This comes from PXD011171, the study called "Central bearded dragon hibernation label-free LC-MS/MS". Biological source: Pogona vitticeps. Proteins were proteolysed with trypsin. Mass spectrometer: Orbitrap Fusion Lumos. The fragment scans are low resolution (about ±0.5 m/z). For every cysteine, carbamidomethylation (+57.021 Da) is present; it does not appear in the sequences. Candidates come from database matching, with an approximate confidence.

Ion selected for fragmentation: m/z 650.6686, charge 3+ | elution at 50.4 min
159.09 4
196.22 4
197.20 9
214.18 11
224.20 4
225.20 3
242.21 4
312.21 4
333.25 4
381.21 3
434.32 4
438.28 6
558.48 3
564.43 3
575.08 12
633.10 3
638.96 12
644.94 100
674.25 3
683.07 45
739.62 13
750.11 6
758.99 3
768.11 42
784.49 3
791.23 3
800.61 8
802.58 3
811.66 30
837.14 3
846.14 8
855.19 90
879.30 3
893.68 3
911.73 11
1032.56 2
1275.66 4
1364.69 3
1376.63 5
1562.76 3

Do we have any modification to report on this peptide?
The answer is no.

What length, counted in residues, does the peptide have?
17 amino acid residues.

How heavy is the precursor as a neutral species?
The expression (m/z − 1.00728) × 3 evaluates to 1948.984 Da.

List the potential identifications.
QLSSGISEIRQTSETWK - 99%

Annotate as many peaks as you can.
333.25,y2
434.32,y3
879.30,y7
575.08,y9++
638.96,y10++
1364.69,y11
683.07,y11++
739.62,y12++
768.11,y13++
811.66,y14++
855.19,y15++
911.73,y16++
242.21,b2
846.14,y15-H2O++
224.20,b2-H2O
312.21,b3-NH3
784.49,b8-H2O
750.11,b14-H2O++
800.61,b15-H2O++
893.68,b16-H2O++
214.18,a2
644.94,precursor-H2O+++
159.09,imm W

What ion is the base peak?
Identity of m/z 644.94: precursor-H2O+++ - the whole peptide after loss of water.